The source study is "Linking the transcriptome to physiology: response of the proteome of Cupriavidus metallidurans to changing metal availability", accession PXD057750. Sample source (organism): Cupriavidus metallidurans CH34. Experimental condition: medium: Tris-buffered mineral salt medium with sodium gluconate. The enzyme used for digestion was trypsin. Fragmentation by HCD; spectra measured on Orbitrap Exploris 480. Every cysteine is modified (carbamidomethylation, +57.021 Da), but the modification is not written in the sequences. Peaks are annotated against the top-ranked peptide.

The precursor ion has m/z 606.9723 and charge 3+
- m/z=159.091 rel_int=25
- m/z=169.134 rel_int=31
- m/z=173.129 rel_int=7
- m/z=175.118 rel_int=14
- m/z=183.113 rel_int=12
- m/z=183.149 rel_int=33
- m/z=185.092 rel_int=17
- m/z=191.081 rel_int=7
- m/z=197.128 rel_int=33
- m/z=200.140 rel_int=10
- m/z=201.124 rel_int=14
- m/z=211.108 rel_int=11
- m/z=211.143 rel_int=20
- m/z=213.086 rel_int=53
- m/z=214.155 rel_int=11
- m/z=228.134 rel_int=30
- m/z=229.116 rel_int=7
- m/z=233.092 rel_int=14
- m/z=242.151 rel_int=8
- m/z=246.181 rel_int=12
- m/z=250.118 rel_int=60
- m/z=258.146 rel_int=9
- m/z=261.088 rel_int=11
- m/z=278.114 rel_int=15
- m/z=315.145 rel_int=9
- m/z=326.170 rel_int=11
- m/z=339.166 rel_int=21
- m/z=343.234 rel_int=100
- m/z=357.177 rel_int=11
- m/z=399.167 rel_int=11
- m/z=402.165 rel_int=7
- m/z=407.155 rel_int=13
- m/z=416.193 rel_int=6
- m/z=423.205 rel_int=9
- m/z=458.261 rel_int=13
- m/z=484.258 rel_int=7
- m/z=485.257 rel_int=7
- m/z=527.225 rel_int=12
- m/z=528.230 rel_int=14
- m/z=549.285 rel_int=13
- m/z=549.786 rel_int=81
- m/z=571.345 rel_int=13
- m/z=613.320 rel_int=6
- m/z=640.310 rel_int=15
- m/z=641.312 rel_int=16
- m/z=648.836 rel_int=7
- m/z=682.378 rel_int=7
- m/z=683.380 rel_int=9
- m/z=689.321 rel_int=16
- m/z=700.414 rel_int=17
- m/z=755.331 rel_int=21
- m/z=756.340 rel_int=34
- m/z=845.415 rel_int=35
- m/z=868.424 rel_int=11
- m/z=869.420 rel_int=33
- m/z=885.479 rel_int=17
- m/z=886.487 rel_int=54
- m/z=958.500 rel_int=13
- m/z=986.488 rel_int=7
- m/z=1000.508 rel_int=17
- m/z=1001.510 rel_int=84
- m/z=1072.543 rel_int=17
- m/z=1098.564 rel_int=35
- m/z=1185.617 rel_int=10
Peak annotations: 689.321 (y5); 845.415 (y7 +GV); 423.205 (y7^2); 958.500 (y8 +I); 1072.543 (y9 +N); 1185.617 (y10 +I); 278.114 (b2 +NY); 407.155 (b3 +E); 258.146 (y2-H2O); 648.836 (y11-NH3^2); 261.088 (b2-NH3); 250.118 (a2)
Top hit: NYEVQINIGVHEFEK [confident, 99%]
Modifications: none | Molecular formula: C82H123N21O26 | Error: +0.1 ppm | Cleavages seen: 7 of 14 | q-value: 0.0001 | Protein: dihydroneopterin aldolase (folB, Q1LS07) | Residues: 21-35
Probable second peptide in the scan: LPDWQLDPVK/2 at m/z 605.83, with 211.143 (b2); 246.181 (y2); 326.170 (b3); 343.234 (y3); 458.261 (y4); 571.345 (y5); 640.310 (b5); 868.424 (b7); 885.479 (y7); 1000.508 (y8)